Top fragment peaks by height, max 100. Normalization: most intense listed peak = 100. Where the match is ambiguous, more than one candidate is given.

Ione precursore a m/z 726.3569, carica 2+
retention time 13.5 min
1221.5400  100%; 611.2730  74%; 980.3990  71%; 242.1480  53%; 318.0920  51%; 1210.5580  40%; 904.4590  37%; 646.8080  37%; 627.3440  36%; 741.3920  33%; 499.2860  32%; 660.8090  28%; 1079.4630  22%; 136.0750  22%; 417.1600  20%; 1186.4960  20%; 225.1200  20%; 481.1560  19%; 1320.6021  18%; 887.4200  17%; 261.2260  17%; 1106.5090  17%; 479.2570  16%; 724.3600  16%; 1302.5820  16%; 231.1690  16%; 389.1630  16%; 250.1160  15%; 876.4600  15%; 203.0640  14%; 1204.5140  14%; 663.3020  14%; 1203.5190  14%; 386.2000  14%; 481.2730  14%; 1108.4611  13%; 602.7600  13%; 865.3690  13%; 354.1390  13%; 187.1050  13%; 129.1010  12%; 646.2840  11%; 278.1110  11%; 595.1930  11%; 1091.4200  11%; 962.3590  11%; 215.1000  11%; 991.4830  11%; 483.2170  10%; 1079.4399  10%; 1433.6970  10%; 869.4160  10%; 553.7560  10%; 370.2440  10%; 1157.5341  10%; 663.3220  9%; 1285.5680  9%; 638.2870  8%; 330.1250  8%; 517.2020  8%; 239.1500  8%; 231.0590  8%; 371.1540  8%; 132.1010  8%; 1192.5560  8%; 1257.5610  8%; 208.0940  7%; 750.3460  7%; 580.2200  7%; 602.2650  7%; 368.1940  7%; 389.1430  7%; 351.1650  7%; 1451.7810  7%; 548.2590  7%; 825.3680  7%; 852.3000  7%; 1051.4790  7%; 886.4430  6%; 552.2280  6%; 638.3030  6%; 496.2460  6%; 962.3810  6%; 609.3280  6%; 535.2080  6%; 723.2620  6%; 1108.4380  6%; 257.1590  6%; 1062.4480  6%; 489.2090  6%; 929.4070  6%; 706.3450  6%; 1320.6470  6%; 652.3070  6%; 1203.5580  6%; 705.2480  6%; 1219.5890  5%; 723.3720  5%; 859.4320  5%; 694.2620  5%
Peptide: LQKEQNYSDDVL
Match confidence: 99%
Chemical formula: C62H98N16O24 | Share of listed intensity explained: 60% | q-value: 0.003 | Protein: Amyloid-beta precursor protein (APP, P05067) | Organism: Homo sapiens | Observed mass: 1450.699 Da
Ions assigned: 132.1010 = y1; 136.0750 = imm. Y; 203.0640 = int SD; 225.1200 = b2-17; 231.0590 = int DD; 231.1690 = y2; 242.1480 = b2; 250.1160 = int NY-28; 257.1590 = int QK; 278.1110 = int NY; 318.0920 = int SDD; 368.1940 = int QKE-18; 370.2440 = b3; 386.2000 = int QKE; 417.1600 = int SDDV; 481.1560 = int YSDD; 481.2730 = b4-18; 496.2460 = b8(2+); 499.2860 = b4; 548.2590 = y5; 553.7560 = b9(2+); 602.2650 = b10-18(2+); 602.7600 = b10-17(2+); 609.3280 = b5-18; 611.2730 = b10(2+); 627.3440 = b5; 660.8090 = b11(2+); 723.3720 = b6-18; 724.3600 = b6-17; 741.3920 = b6; 825.3680 = y7; 876.4600 = a7; 886.4430 = b7-18; 887.4200 = b7-17; 904.4590 = b7; 991.4830 = b8; 1106.5090 = b9; 1192.5560 = y10-18; 1203.5190 = b10-18; 1204.5140 = b10-17; 1210.5580 = y10; 1221.5400 = b10; 1302.5820 = b11-18; 1320.6021 = b11

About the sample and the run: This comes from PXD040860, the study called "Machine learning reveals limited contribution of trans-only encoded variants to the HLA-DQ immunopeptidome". The sample is from Homo sapiens. The sample: run type: fraction series; material: HLA-homozygous B lymphoblastoid cells; medium: RPMI with 15% fetal bovine serum and sodium pyruvate; extract: HLA-DQ-bound peptides (SPVL3 antibody affinity eluate); fraction: RP-HPLC fraction 19. Sample preparation did not include digestion with a protease. The peptides were measured on TripleTOF 5600.